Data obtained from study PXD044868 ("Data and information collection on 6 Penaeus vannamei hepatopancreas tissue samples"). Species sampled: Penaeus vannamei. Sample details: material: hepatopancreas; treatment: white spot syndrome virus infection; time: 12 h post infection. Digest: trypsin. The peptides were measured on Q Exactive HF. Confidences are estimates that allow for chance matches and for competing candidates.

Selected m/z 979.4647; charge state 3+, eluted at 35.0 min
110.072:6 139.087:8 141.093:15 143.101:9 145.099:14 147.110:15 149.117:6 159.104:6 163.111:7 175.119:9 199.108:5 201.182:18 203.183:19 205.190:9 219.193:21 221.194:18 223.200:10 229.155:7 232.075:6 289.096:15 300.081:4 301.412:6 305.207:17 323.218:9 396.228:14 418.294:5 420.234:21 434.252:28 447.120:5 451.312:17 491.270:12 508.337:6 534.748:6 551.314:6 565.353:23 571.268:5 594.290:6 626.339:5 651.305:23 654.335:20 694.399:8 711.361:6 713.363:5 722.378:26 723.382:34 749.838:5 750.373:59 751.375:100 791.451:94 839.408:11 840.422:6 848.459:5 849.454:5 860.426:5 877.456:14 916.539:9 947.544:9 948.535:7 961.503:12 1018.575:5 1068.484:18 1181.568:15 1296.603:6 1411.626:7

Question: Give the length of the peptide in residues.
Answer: Peptide length = 22 residues.

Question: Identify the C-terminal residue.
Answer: Lysine [K].

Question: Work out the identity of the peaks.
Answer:
ion	m/z
y1 +K[iTRAQ8plex]	451.312
y2 +G	508.337
y3 +G	565.353
y4 +E	694.399
y5 +P	791.451
y5++	396.228
y7 +GV	947.544
y8 +A	1018.575
b1 +[iTRAQ8plex]-D	420.234
b2 +A	491.270
b3 +Y	654.335
b4 +G	711.361
b5 +Q	839.408
b7 +ND	1068.484
b8 +I	1181.568
b9 +D	1296.603
b10 +D	1411.626
a3	626.339
C[Carbamidomethyl]AG internal	289.096

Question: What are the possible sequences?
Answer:
- [iTRAQ8plex]-DAYGQNDIDDSM[Oxidation]IC[Carbamidomethyl]AGVPEGGK[iTRAQ8plex] (99%)